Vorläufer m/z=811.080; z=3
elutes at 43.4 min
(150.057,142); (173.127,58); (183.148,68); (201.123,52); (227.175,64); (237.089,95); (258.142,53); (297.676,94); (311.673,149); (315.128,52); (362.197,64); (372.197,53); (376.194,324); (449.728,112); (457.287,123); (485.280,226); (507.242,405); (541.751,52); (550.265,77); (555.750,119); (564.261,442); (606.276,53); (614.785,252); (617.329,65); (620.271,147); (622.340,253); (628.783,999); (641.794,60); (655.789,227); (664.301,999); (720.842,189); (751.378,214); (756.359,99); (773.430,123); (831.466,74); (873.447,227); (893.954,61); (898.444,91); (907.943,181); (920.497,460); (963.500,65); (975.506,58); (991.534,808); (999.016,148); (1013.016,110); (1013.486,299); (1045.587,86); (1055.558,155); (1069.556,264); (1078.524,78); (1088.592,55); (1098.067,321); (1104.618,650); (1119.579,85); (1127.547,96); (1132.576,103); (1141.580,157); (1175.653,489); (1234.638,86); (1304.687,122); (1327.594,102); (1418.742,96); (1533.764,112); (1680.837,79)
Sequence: RTNLHEFDNEALAFRPILGSM [99%]
Theoretical neutral mass: 2430.2114 Da | Matched intensity: 81% | Measured neutral mass: 2430.218 Da | Peptide ends: one end was not made by the enzyme | Residues the ladder does not order: R1-N3, P16-I17
Peak identities: y1 at 150.057, int(IL) at 227.175, y2 at 237.089, int(LGS) at 258.142, b5²⁺ at 311.673, int(NEA) at 315.128, b3 at 372.197, b6²⁺ at 376.194, b7²⁺ at 449.728, a4 at 457.287, b4 at 485.280, b8²⁺ at 507.242, b9-NH3²⁺ at 555.750, b9²⁺ at 564.261, y6 at 617.329, b10-NH3²⁺ at 620.271, b5 at 622.340, b10²⁺ at 628.783, b11-NH3²⁺ at 655.789, b11²⁺ at 664.301, b12²⁺ at 720.842, b6 at 751.378, b13²⁺ at 756.359, y7 at 773.430, b7 at 898.444, b15²⁺ at 907.943, y8 at 920.497, y9 at 991.534, b17²⁺ at 1013.016, b18²⁺ at 1069.556, y19-H2O²⁺ at 1078.524, b19²⁺ at 1098.067, y10 at 1104.618, b20-H2O²⁺ at 1132.576, b20²⁺ at 1141.580, y11 at 1175.653, y12 at 1304.687, b11 at 1327.594, y13 at 1418.742, y14 at 1533.764, y15 at 1680.837

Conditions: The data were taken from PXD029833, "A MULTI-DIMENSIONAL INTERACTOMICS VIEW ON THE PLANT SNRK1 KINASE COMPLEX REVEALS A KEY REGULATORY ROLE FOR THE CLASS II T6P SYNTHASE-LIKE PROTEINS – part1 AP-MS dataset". Organism: Arabidopsis thaliana. enzyme=trypsin.